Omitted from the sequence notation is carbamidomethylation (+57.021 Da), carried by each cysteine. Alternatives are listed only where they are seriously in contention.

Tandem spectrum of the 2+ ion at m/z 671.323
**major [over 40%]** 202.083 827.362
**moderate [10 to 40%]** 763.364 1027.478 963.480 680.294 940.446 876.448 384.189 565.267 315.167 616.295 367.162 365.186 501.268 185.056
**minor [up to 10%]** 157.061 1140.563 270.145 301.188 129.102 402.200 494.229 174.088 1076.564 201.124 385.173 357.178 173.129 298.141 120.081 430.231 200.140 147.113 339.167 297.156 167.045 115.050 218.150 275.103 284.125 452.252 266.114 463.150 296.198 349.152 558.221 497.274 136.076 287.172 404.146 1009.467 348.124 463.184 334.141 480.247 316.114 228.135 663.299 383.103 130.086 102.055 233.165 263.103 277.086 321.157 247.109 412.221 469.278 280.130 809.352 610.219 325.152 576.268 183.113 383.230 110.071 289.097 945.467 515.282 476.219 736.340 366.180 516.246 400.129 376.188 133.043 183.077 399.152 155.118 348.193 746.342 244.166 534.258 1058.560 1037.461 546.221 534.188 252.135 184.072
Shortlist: {"SNLSLFDAEM[+15.9949]AK": "99%"}
PTMs: oxidation on M10
Calculated monoisotopic mass: 1340.6282 Da
Cleavages seen: 10 of 11
What each peak is:
- immonium E, 102.055
- immonium F, 120.081
- y(1)-H2O, 129.102
- y(1)-NH3, 130.086
- y(1), 147.113
- a(2), 174.088
- b(2)-H2O, 184.072
- b(2)-NH3, 185.056
- y(2)-H2O, 200.140
- y(2)-NH3, 201.124
- b(2), 202.083
- y(2), 218.150
- int(NL), 228.135
- int(FD), 263.103
- int(EM[+15.9949]), 277.086
- a(3), 287.172
- b(3)-H2O, 297.156
- b(3)-NH3, 298.141
- y(3)-CH4SO, 301.188
- b(3), 315.167
- int(DAE), 316.114
- int(FDA), 334.141
- int(AEM[+15.9949]), 348.124
- int(SLF), 348.193
- y(3), 365.186
- int(LFD), 376.188
- b(4)-H2O, 384.189
- b(4)-NH3, 385.173
- b(4), 402.200
- y(4)-CH4SO, 430.231
- int(DAEM[+15.9949]), 463.150
- int(FDAE), 463.184
- y(4)-H2O, 476.219
- y(4), 494.229
- b(5)-H2O, 497.274
- y(5)-CH4SO, 501.268
- b(5), 515.282
- y(5), 565.267
- y(6)-CH4SO, 616.295
- y(6), 680.294
- y(7)-CH4SO, 763.364
- y(7)-H2O, 809.352
- y(7), 827.362
- y(8)-CH4SO, 876.448
- y(8), 940.446
- y(9)-CH4SO, 963.480
- y(9)-H2O, 1009.467
- y(9), 1027.478
- y(10)-CH4SO, 1076.564
- y(10), 1140.563

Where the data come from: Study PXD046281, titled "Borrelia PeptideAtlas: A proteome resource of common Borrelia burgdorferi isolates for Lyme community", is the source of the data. This sample is of Borreliella burgdorferi origin. Recorded for this sample: run type: fraction series; strain: B31-5A4; extract: total proteome, high pH reversed-phase fractionation; fraction: fraction 14.